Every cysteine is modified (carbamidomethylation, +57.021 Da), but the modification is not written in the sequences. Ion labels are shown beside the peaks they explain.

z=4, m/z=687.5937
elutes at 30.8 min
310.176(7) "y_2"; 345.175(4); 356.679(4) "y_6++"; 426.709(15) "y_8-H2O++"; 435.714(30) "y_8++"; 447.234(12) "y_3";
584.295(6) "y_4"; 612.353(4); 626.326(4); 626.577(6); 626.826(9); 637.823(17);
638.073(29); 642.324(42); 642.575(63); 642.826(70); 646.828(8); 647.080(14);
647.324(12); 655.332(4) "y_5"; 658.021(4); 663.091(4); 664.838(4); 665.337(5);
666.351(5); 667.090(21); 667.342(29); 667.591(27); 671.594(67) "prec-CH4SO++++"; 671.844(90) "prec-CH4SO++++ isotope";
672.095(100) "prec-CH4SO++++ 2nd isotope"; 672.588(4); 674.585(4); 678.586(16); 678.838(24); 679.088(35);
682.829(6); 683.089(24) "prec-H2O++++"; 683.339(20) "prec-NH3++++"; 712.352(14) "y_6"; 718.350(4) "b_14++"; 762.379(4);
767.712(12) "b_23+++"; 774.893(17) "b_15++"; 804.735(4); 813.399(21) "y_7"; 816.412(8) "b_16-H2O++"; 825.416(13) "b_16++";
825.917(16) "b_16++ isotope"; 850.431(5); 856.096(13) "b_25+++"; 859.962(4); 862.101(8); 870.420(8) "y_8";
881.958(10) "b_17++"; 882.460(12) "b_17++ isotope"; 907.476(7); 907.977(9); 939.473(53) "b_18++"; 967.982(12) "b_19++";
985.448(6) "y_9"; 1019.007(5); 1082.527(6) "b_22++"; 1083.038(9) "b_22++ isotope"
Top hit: AM(ox)TRDSSSGGSIRLITLDGTGAHHKY (prob. 0.90)
Formula: C114H187N37O40S; Theoretical neutral mass: 2746.3457 Da; Precursor error: +0.0 ppm; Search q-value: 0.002; Source protein: proteasome endopeptidase complex (CHLRE_12g531100v5, A8IVY4); Observed mass: 2746.346 Da; Stretches of unproven order: A1-L14

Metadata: Origin (species): Chlamydomonas reinhardtii. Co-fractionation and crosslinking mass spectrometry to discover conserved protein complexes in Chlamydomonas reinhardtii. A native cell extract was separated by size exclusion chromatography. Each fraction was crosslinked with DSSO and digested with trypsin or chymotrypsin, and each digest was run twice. Recorded for this sample: run type: fraction series; strain: UTEX 90; material: whole-cell native extract; treatment: DSSO crosslinking (0.5 mM, 1 hour); extract: size exclusion chromatography fraction of native extract; fraction: SEC fraction 16. The proteins were cleaved with chymotrypsin. The instrument was Orbitrap Fusion Lumos, and the fragmentation method was CID.